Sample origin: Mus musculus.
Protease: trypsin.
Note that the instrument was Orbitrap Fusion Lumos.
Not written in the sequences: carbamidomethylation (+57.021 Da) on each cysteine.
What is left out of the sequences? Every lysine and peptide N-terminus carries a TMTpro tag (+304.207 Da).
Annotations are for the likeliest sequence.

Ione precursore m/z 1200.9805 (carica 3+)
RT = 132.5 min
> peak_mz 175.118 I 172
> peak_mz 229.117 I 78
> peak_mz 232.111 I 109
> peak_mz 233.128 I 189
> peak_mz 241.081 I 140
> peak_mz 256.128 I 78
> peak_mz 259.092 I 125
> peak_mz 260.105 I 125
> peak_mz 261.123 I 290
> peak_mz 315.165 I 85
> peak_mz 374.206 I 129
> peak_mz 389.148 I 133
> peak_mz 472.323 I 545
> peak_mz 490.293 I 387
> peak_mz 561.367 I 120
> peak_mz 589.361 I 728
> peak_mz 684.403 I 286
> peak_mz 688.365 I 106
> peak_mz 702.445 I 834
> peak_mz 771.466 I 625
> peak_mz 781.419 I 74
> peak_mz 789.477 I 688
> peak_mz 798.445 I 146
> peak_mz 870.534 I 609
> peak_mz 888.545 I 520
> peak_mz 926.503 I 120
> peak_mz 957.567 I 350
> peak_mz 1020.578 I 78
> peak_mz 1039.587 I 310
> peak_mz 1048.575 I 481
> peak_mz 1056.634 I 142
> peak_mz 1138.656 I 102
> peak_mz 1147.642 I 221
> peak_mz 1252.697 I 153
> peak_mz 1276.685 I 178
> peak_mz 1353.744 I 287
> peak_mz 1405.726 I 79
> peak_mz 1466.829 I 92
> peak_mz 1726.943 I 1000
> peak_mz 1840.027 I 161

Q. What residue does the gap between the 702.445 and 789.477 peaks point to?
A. The difference is 87.032, which corresponds to serine (S), residue mass 87.032.

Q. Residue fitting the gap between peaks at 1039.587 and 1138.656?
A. The two peaks differ by 99.069; this matches valine (V), residue mass 99.068.

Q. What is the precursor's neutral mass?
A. It is 3599.920 Da, since (m/z − 1.00728) × 3 gives that value.

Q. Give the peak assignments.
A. 175.118 y1, 472.323 y4, 684.403 y6, 798.445 y7, 926.503 y8, 1039.587 y9, 1138.656 y10, 1252.697 y11, 1353.744 y12, 1466.829 y13, 1726.943 y15, 1840.027 y16, 490.293 b2, 589.361 b3, 702.445 b4, 789.477 b5, 888.545 b6, 1048.575 b7, 1147.642 b8, 1276.685 b9, 1405.726 b10, 781.419 y7-NH3, 771.466 b5-H2O, 870.534 b6-H2O, 561.367 a3, 1020.578 a7, 229.117 internal VE, 232.111 internal VC-CO, 233.128 internal PY-CO, 241.081 internal EE-H2O, 259.092 internal EE, 260.105 internal VC, 261.123 internal PY, 315.165 internal TNV, 374.206 internal IPY, 389.148 internal CVE, 688.365 internal PYITNV

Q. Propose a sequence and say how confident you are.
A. GQVLSVCVEEENIIPYITNVLQNPDLALR
Match probability: 99%

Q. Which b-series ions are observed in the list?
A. b2, b3, b4, b5, b6, b7, b8, b9 and b10.

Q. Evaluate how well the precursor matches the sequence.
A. Against the calculated m/z of 1200.9804, the error is +0.1 ppm.

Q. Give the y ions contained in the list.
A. y1, y4, y6, y7, y8, y9, y10, y11, y12, y13, y15 and y16.

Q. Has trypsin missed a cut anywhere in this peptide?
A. No missed sites.